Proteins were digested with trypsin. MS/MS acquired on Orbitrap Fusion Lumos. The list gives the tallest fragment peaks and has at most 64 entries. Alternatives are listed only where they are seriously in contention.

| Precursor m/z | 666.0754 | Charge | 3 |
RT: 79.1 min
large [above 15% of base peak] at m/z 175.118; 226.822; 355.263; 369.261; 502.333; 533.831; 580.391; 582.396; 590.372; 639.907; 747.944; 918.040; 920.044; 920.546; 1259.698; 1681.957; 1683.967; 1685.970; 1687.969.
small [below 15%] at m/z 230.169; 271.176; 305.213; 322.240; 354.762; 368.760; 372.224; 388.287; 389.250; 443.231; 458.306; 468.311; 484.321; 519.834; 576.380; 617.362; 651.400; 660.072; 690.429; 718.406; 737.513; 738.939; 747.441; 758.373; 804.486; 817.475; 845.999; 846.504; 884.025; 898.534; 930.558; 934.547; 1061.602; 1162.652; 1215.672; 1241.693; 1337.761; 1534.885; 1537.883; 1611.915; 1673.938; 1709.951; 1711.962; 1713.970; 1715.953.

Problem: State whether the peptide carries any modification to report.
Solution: Yes, record a TMTpro tag on the N-terminus and a TMTpro tag on K1.

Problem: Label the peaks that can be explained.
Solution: {"1259.698": "y11", "502.333": "y4", "369.261": "b1++", "747.944": "b8++", "590.372": "b5++", "175.118": "y1", "533.831": "b4++", "639.907": "b6++", "718.406": "y6", "817.475": "y7", "930.558": "y8", "846.504": "b10-NH3++", "468.311": "b3++", "305.213": "cleaved tag", "1061.602": "y9", "690.429": "b7++", "804.486": "b9++", "737.513": "b1", "1162.652": "y10", "845.999": "b10-H2O++", "660.072": "p-H2O+++", "617.362": "y5", "271.176": "y2-NH3", "443.231": "int PTML", "1241.693": "y11-H2O", "389.250": "y3", "372.224": "y3-NH3", "484.321": "y4-H2O", "738.939": "b8-H2O++"}

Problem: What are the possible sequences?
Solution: [TMTpro]-K[TMTpro]PTMLVTDLTLR (0.99)

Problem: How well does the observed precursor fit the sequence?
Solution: Using the theoretical m/z of 666.0755, one obtains an error of -0.2 ppm.

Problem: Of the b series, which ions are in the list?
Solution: b1, b3, b4, b5, b6, b7, b8 and b9.

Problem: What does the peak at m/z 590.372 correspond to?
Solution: For m/z 590.372, the assignment is b5++: the first 5 residues (KPTML), charge 2+.